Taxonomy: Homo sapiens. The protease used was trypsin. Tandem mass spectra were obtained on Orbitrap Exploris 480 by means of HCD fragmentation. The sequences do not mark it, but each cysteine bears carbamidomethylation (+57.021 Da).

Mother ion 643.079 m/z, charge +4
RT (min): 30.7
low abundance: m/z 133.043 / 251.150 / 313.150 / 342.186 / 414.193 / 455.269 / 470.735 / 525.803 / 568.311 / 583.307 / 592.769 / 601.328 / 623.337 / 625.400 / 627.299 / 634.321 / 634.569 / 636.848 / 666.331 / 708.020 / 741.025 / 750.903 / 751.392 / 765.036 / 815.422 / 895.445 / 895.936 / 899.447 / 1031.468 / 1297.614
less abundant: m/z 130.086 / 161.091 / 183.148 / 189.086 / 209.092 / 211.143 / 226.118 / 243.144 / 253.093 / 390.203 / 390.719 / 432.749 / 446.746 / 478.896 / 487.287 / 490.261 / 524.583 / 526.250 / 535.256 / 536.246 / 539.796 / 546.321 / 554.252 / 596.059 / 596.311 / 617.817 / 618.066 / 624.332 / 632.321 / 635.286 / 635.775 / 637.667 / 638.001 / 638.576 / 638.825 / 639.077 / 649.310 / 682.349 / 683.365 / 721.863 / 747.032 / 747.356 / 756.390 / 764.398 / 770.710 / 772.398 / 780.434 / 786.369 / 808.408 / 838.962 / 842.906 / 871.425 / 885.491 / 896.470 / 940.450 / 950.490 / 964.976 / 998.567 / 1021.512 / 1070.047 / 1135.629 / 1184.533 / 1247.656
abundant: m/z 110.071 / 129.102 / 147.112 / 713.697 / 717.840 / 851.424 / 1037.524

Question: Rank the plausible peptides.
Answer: TSNKPLMIIHHLDECPHSQALK
Reliability: 99%

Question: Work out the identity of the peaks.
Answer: y1 147.11, y5 546.32, y7 780.43, y7²⁺ 390.72, y8 940.45, y8²⁺ 470.74, y9²⁺ 535.26, y10 1184.53, y10²⁺ 592.77, y11 1297.61, y11²⁺ 649.31, y12²⁺ 717.84, y12³⁺ 478.90, y13²⁺ 786.37, y13³⁺ 524.58, y14²⁺ 842.91, y15²⁺ 899.45, y16²⁺ 964.98, y17²⁺ 1021.51, y18²⁺ 1070.05, y18³⁺ 713.70, y19³⁺ 756.39, y20⁴⁺ 596.06, y21⁴⁺ 617.82, b2 189.09, b7 772.40, b8 885.49, b9 998.57, b10 1135.63, b10²⁺ 568.31, b11²⁺ 636.85, b13²⁺ 750.90, b14²⁺ 815.42, b15²⁺ 895.45, b19³⁺ 747.03, b20³⁺ 770.71, b21³⁺ 808.41, y1-H2O 129.10, y1-NH3 130.09, y9-H2O²⁺ 526.25, b4-NH3 414.19, b6-NH3 624.33, a2 161.09, parent-H2O⁴⁺ 638.58, parent-NH3⁴⁺ 638.83, int. PL-CO 183.15, int. PL 211.14, int. NK 243.14, int. IH 251.15, int. PLM 342.19, int. PLMI 455.27, imm. H 110.07, imm. C(cam) 133.04, y20⁴⁺ M+1 596.31, y21⁴⁺ M+1 618.07, parent-NH3⁴⁺ M+1 639.08
Likely also present: HDTSLKPISVSYNPATAK (3+, m/z 643.67): b2 253.09, y5 487.29, b5 554.25, y6 601.33, b6 682.35, y8 851.42, y9 950.49, y10 1037.52, y12 1247.66